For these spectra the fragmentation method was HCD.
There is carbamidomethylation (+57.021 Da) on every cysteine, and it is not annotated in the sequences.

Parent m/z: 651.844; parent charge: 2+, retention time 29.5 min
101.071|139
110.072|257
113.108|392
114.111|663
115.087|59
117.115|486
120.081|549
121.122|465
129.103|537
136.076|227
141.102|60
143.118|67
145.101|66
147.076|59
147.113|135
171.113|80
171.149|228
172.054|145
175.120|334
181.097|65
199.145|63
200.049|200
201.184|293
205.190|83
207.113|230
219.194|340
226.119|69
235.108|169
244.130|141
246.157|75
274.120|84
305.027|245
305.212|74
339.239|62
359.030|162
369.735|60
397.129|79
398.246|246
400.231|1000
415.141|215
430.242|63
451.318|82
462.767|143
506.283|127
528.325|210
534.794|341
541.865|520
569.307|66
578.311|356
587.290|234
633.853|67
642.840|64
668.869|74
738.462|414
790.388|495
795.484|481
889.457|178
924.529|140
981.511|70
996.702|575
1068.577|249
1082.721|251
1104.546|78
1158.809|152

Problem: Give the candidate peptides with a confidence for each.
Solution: FSGSEGPLKPGAR
Assignment confidence: 99%

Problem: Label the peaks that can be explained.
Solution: [(400.231, "y4+"), (120.081, "F immonium"), (795.484, "y8+"), (738.462, "y7+"), (578.311, "y12++"), (534.794, "y11++"), (175.120, "y1+"), (1068.577, "y11+"), (398.246, "y8++"), (207.113, "a2+"), (528.325, "y5+"), (235.108, "b2+"), (462.767, "y9++"), (924.529, "y9+"), (506.283, "y10++"), (274.120, "b3-H2O+"), (246.157, "y2+"), (226.119, "internal-PGA"), (569.307, "y12-H2O++"), (642.840, "prec-H2O++"), (339.239, "internal-PLK"), (369.735, "y7++")]

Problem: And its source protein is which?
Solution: Collagen alpha-1(XVIII) chain (COL18A1, P39060), residues 1658 to 1670.